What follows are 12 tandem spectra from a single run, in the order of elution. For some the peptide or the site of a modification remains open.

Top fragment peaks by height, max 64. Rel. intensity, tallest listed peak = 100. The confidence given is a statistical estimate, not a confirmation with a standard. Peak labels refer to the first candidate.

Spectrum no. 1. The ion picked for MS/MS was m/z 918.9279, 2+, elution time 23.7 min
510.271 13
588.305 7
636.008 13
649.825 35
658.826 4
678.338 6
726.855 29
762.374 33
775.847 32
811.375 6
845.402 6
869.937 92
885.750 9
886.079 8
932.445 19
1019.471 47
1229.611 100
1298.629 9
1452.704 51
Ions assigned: y6 = 588.305, y9 = 845.402, y10 = 932.445, y11 = 1019.471, y13 = 1229.611, y16²⁺ = 775.847, y17²⁺ = 811.375, y14-H3PO4 = 1298.629, y14-H3PO4²⁺ = 649.825, y15-H3PO4²⁺ = 678.338, y16-H3PO4 = 1452.704, y16-H3PO4²⁺ = 726.855, y17-H3PO4²⁺ = 762.374, b6-H3PO4 = 510.271, parent-H3PO4²⁺ = 869.937
Peptide matches:
1. SKAPGS[+79.9663]PLSSEGAAGEGVR (near certain, 99%)
Elemental formula: C72H122N23O31P
Intensity explained: 94%

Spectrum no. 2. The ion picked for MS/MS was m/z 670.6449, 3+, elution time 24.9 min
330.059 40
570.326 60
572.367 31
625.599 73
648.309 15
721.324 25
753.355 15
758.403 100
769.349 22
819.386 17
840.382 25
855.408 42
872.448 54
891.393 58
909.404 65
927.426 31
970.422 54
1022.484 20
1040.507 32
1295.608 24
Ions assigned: y7 = 769.349, y9 = 970.422, y16²⁺ = 819.386, b8 = 753.355, b9 = 840.382, b10 = 927.426, b11 = 1040.507, y6-H3PO4 = 570.326, y8-H3PO4 = 758.403, y9-H3PO4 = 872.448, b10-H2O = 909.404, b11-H2O = 1022.484
Peptide matches:
1. STPSHGSVSSLNSTGSLS[+79.9663]PK (likely, 65%)
2. STPSHGSVSSLNSTGS[+79.9663]LSPK (long shot, 20%)
Localization is not certain.

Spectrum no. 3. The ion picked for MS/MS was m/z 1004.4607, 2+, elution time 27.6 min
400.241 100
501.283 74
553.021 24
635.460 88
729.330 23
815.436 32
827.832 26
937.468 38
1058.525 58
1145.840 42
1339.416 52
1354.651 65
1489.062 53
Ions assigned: y4 = 501.283, y7 = 815.436, y9 = 1058.525, y12 = 1354.651
Peptide matches:
1. QGSITS[+79.9663]PQANEQSVTPQR (toss-up, 45%)
2. QGSIT[+79.9663]SPQANEQSVTPQR (long shot, 10%)
Localization is not certain.

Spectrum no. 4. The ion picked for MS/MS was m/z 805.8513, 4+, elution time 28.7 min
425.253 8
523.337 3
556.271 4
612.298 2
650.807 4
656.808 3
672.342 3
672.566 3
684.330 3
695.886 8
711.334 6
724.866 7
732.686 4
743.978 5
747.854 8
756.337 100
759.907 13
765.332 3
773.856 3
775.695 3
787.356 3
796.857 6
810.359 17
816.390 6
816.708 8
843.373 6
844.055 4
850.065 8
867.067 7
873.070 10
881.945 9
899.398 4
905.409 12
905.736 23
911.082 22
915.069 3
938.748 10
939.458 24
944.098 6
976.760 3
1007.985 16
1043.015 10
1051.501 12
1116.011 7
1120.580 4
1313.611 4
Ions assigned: y9 = 1120.580, y12²⁺ = 759.907, y14²⁺ = 881.945, y15²⁺ = 939.458, y16²⁺ = 1007.985, y17²⁺ = 1051.501, y18²⁺ = 1116.011, y19³⁺ = 787.356, y21³⁺ = 850.065
Peptide matches:
1. EY[+79.9663]VNSTSEESHDEDEIRPVQQQDLHR (long shot, 30%)
2. EYVNS[+79.9663]TSEESHDEDEIRPVQQQDLHR (long shot, 25%)
3. EYVNSTS[+79.9663]EESHDEDEIRPVQQQDLHR (long shot, 20%)
4. EYVNST[+79.9663]SEESHDEDEIRPVQQQDLHR (long shot, 15%)
Localization is not certain.

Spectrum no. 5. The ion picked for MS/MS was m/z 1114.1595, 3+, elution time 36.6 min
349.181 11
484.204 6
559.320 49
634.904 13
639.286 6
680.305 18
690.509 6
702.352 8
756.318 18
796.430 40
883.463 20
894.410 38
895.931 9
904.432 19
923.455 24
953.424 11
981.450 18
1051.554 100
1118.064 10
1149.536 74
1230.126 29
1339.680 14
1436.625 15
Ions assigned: y3 = 349.181, y5 = 559.320, y8 = 894.410, y9 = 981.450, y11 = 1149.536, y12²⁺ = 639.286, b6 = 680.305, b14 = 1436.625, y8-H3PO4 = 796.430, y9-H3PO4 = 883.463, y11-H3PO4 = 1051.554
Peptide matches:
1. KAS[+79.9663]VVDPSTESSPAPQEGSEQPASPAS[+79.9663]PLSSR (toss-up, 55%)
2. KASVVDPSTESS[+79.9663]PAPQEGSEQPASPAS[+79.9663]PLSSR (long shot, 15%)
3. KASVVDPS[+79.9663]TESSPAPQEGSEQPASPAS[+79.9663]PLSSR (long shot, 5%)
Localization is not certain.

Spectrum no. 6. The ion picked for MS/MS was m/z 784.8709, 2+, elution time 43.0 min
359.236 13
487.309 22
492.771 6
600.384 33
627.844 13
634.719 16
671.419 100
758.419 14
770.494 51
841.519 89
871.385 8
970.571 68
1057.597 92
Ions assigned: y3 = 359.236, y5 = 600.384, y6 = 671.419, y7 = 770.494, y8 = 841.519, y9 = 970.571, y10 = 1057.597, y12-H3PO4²⁺ = 627.844, b9-H3PO4 = 871.385
Peptide matches:
1. TDS[+79.9663]QSEAVAIQAIR (likely, 75%)
2. T[+79.9663]DSQSEAVAIQAIR (long shot, 25%)
Localization is not certain.

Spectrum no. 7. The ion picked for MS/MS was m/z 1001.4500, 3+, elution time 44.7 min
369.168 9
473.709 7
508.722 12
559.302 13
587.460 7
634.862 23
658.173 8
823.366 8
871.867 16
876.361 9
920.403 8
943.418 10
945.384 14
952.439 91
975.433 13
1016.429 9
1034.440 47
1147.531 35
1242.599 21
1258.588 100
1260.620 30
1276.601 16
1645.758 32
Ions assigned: y16²⁺ = 871.867, b9 = 876.361, b11 = 1034.440, b12 = 1147.531, b13 = 1260.620, y9-H3PO4 = 975.433, y12-H3PO4 = 1258.588, b10-H2O = 945.384, b11-H2O = 1016.429, b11-H2O²⁺ = 508.722, b13-H2O = 1242.599
Peptide matches:
1. NKDSGSDTASAIIPSTTPSVDS[+79.9663]DDESVVK (long shot, 20%)
2. NKDSGSDTASAIIPSTTPSVDSDDES[+79.9663]VVK (long shot, 20%)
3. NKDSGSDTASAIIPSTT[+79.9663]PSVDSDDESVVK (long shot, 10%)
4. NKDSGSDTASAIIPSTTPS[+79.9663]VDSDDESVVK (long shot, 5%)
Localization is not certain.

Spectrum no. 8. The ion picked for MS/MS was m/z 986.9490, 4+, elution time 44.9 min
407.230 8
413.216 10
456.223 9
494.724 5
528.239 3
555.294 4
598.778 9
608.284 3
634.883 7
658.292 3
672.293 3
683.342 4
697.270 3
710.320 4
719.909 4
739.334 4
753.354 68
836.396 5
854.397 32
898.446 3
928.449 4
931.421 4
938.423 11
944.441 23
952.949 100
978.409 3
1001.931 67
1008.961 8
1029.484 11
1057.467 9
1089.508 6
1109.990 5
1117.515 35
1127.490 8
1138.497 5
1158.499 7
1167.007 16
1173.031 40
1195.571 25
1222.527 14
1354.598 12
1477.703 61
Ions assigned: y3 = 413.216, y4 = 528.239, y6 = 753.354, y7 = 854.397, y10 = 1195.571, y13 = 1477.703, y18²⁺ = 1001.931, b5 = 555.294, b6 = 683.342, b9 = 898.446, b10 = 1029.484, y7-H2O = 836.396, y18-H3PO4²⁺ = 952.949, y19-NH3²⁺ = 1057.467, y22-H3PO4²⁺ = 1117.515, b4-NH3 = 407.230, b14-H2O = 1354.598, PVMQ internal = 456.223
Peptide matches:
1. QVPVMQGTGMQGASIQGGSQPGGFS[+79.9663]PGQNQVTPQDHEK (very likely, 90%)
Elemental formula: C161H255N50O60PS2
Intensity explained: 70%

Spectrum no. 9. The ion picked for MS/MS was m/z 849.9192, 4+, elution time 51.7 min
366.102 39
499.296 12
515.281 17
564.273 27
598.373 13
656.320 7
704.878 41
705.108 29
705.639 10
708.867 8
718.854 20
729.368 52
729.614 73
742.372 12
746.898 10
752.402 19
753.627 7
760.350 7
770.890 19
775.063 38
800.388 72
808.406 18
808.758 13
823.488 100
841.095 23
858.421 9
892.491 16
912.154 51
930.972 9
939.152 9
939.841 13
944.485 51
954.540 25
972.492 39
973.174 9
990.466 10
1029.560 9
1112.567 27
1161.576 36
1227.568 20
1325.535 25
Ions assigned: y5 = 499.296, y6 = 598.373, y8 = 823.488, y9 = 990.466, y10²⁺ = 564.273, y12²⁺ = 656.320, y16²⁺ = 858.421, y20³⁺ = 742.372, y21²⁺ = 1161.576, y26³⁺ = 944.485, y9-H3PO4 = 892.491, y10-H3PO4 = 1029.560, y10-H3PO4²⁺ = 515.281, y21-H3PO4²⁺ = 1112.567
Peptide matches:
1. TVPST[+79.9663]PTLVVPHRTDGFAEAIHS[+79.9663]PQVAGVPR (long shot, 35%)
2. T[+79.9663]VPSTPTLVVPHRTDGFAEAIHS[+79.9663]PQVAGVPR (long shot, 25%)
3. TVPS[+79.9663]TPTLVVPHRTDGFAEAIHS[+79.9663]PQVAGVPR (long shot, 15%)
4. TVPSTPT[+79.9663]LVVPHRTDGFAEAIHS[+79.9663]PQVAGVPR (long shot, 10%)
Localization is not certain.

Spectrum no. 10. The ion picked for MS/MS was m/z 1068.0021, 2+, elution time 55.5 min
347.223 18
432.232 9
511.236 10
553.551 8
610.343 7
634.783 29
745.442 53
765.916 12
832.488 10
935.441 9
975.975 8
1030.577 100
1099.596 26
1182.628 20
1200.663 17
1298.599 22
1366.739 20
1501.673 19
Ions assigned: y3 = 347.223, y7 = 745.442, y8 = 832.488, y10 = 1030.577, y12 = 1298.599, y11-H3PO4 = 1099.596, y12-H3PO4 = 1200.663
Peptide matches:
1. TATVSS[+79.9663]PLTS[+79.9663]PTSPSTLSLK (toss-up, 55%)
2. TATVS[+79.9663]SPLTS[+79.9663]PTSPSTLSLK (long shot, 15%)
3. TAT[+79.9663]VSSPLTS[+79.9663]PTSPSTLSLK (long shot, 10%)
4. T[+79.9663]ATVSSPLTS[+79.9663]PTSPSTLSLK (long shot, 5%)
Localization is not certain.

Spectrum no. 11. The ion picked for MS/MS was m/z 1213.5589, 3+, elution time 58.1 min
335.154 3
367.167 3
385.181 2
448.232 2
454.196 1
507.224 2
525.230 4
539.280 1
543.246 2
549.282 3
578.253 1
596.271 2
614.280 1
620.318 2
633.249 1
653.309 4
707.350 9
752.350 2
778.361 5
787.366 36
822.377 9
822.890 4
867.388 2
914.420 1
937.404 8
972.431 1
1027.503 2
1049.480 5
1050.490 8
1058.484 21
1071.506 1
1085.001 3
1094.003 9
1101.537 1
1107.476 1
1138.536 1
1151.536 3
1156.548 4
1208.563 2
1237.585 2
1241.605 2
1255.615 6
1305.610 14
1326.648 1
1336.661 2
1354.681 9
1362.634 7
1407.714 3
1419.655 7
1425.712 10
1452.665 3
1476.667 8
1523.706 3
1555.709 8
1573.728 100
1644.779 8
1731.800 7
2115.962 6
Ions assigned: y3 = 448.232, y4 = 549.282, y5 = 620.318, y6 = 707.350, y7 = 822.377, y8 = 937.404, y9 = 1050.490, y10 = 1151.536, y11 = 1208.563, y12 = 1305.610, y12²⁺ = 653.309, y13 = 1362.634, y14 = 1419.655, y15 = 1476.667, y16 = 1573.728, y16²⁺ = 787.366, y17 = 1644.779, y17²⁺ = 822.890, y18 = 1731.800, y22 = 2115.962, y22²⁺ = 1058.484, y23²⁺ = 1094.003, b15 = 1452.665, b16 = 1523.706, y11-NH3²⁺ = 596.271, y16-H2O = 1555.709, y16-H2O²⁺ = 778.361, y22-H2O²⁺ = 1049.480, y23-H2O²⁺ = 1085.001, b11-H3PO4 = 914.420, b12-H3PO4 = 1027.503, b12-H2O = 1107.476, b13-H3PO4 = 1156.548, b14-H3PO4 = 1255.615, b15-H3PO4 = 1354.681, b16-H3PO4 = 1425.712
Peptide matches:
1. LAS[+79.9663]PSGSTSSGLEVVAPEGTSAPGGGPGTLDDSATIC[+57.0215]R (long shot, 35%)
2. LASPSGS[+79.9663]TSSGLEVVAPEGTSAPGGGPGTLDDSATIC[+57.0215]R (long shot, 15%)
3. LASPSGSTS[+79.9663]SGLEVVAPEGTSAPGGGPGTLDDSATIC[+57.0215]R (long shot, 15%)
4. LASPS[+79.9663]GSTSSGLEVVAPEGTSAPGGGPGTLDDSATIC[+57.0215]R (long shot, 10%)
Localization is not certain.

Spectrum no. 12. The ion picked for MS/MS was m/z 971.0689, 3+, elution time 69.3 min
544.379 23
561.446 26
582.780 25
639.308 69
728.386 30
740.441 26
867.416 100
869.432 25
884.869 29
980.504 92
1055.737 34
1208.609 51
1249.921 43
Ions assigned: y5 = 639.308, y7 = 867.416, y8 = 980.504, y10 = 1208.609, y14²⁺ = 884.869
Peptide matches:
1. NPPPQDYESDDDSY[+79.9663]EVLDLTEYAR (long shot, 15%)
2. NPPPQDYES[+79.9663]DDDSYEVLDLTEYAR (long shot, 15%)
3. NPPPQDYESDDDS[+79.9663]YEVLDLTEYAR (long shot, 15%)
4. NPPPQDY[+79.9663]ESDDDSYEVLDLTEYAR (long shot, 15%)
Localization is not certain.

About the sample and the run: Organism(s): Homo sapiens. This study builds and validates an enrichment method, Response Marker Enrichment Analysis, for inferring the effects of drugs on cancer cells from proteomics data. In this phosphoproteomics set, three acute myeloid leukaemia cell lines (P31/FUJ, MV4-11, HL-60) were treated with cytarabine for 2, 6 or 24 hours or left as controls, in triplicate, to build compound activity marker signatures. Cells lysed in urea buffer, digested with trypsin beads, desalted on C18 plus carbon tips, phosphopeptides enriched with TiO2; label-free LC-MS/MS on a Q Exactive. Digestion of the proteins employed trypsin. These spectra were measured on Q Exactive.